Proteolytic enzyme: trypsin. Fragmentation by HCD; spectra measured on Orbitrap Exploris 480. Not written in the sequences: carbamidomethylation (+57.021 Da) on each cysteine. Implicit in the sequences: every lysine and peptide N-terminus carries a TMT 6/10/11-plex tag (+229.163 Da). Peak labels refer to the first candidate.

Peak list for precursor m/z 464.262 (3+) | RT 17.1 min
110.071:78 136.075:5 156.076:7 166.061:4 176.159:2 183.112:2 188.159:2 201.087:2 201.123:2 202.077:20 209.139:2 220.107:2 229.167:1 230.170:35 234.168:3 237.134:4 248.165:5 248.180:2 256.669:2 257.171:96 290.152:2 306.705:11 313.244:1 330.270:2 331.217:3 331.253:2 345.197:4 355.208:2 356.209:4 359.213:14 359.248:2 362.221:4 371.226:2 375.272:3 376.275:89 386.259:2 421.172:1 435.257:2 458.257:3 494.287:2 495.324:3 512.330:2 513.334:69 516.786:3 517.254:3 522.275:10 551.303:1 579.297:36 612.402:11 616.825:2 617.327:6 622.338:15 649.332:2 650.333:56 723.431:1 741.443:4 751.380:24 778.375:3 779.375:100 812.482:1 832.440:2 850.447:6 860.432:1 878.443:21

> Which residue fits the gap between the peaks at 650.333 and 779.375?
Observed 129.042, residue mass 129.043, matched to glutamate (E).

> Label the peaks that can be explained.
779.375 b5; 257.171 y2^2+; 376.275 y1; 110.071 immonium H; 513.334 y2; 650.333 b4; 579.297 b3; 230.170 cleaved tag; 751.380 a5; 878.443 b6; 622.338 a4; 359.213 b1; 306.705 y3^2+; 612.402 y3; 522.275 b2; 850.447 a6; 136.075 immonium Y; 237.134 int(VH); 362.221 y4-18^2+; 741.443 y4; 331.217 a1; 516.786 y7^2+; 458.257 precursor-18^3+; 495.324 y2-18; 201.087 int(AE); 359.248 y1-17; 435.257 y6^2+; 371.226 y4^2+; 209.139 int(VH-28); 723.431 y4-18; 860.432 b6-18; 551.303 a3; 812.482 y5; 421.172 int(YGAE)

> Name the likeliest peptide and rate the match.
EYGAEVHK 0.99

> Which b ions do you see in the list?
b1, b2, b3, b4, b5 and b6.